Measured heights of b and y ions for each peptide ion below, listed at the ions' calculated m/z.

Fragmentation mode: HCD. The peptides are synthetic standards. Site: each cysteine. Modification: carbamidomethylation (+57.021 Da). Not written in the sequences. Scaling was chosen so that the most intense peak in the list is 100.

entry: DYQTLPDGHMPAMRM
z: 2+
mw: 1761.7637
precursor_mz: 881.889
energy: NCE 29
Product m/z	rel_int	annotation
279.098	7	b2
306.159	2	y2
407.156	15	b3
437.200	2	y3
465.709	2	y8(2+)
508.204	28	b4
571.749	23	y10(2+)
605.290	30	y5
621.288	5	b5
628.291	9	y11(2+)
678.815	6	y12(2+)
736.330	9	y6
742.844	5	y13(2+)
807.364	2	b14(2+)
824.376	5	y14(2+)
873.389	10	y7
930.411	20	y8
1027.448	4	b9
1045.438	3	y9
1142.490	100	y10
1158.488	5	b10
1255.574	7	y11
1356.622	7	y12
$$$$

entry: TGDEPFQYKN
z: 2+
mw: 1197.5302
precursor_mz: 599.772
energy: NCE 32
Product m/z	rel_int	annotation
133.061	17	y1
159.076	41	b2
261.156	31	y2
274.103	100	b3
398.703	18	y6(2+)
403.146	23	b4
424.219	31	y3
552.278	13	y4
699.346	18	y5
796.399	98	y6
925.441	13	y7
1040.468	19	y8
1097.490	13	y9
$$$$

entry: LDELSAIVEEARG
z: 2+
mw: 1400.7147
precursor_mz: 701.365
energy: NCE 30
Product m/z	rel_int	annotation
229.118	44	b2
232.140	3	y2
303.178	12	y3
358.161	64	b3
432.220	10	y4
471.245	10	b4
558.277	4	b5
561.263	26	y5
629.314	13	b6
660.331	61	y6
773.415	52	y7
844.452	45	y8
931.484	100	y9
1044.568	23	y10
1173.611	12	y11
1288.638	6	y12
$$$$